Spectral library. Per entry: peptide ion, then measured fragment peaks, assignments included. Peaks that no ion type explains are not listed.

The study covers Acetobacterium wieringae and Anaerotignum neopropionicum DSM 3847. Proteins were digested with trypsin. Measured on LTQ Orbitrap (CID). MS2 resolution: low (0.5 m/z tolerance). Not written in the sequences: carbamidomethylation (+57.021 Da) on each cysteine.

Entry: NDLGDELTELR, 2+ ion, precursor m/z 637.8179
230.02 15 b2
288.22 21 y2
343.25 21 b3
515.31 43 b5
518.34 21 y4
523.41 28 y9++
628.59 79 p-H2O++
760.33 16 y6
932.72 100 y8
1045.70 50 y9
Probability correct: 95%